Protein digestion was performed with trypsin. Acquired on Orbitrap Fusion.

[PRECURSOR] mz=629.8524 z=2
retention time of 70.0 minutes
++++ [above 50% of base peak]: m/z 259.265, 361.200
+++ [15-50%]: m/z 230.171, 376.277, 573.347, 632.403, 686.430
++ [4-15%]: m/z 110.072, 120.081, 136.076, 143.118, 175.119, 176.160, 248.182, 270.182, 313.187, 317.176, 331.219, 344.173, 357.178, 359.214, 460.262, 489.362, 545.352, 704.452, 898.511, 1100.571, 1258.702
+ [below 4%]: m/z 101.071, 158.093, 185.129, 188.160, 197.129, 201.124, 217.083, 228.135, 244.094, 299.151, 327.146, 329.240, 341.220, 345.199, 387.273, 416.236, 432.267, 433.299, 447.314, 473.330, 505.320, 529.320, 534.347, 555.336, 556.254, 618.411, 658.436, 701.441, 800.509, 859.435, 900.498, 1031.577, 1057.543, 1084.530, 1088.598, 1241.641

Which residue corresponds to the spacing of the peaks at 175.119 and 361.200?
Gap 186.081: tryptophan (W), residue mass 186.079.

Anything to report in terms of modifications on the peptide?
Yes. To be listed: a TMT 6/10/11-plex tag on the N-terminus.

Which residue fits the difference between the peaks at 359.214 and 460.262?
Subtraction gives 101.048, which matches the residue mass of threonine (T) (101.048).

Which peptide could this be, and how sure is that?
[TMT6plex]-ETIIPDWR 99%

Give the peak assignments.
y1-NH3	158.093
y1	175.119
cleaved tag	230.171
a1	331.219
y2-NH3	344.173
b1	359.214
y2	361.200
a2	432.267
b2	460.262
a3	545.352
b3-H2O	555.336
y4-NH3	556.254
b3	573.347
a4	658.436
b4	686.430
b6	898.511
y7	900.498
precursor	1258.702

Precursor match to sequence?
We calculate m/z 629.8533, so the error is -1.4 ppm.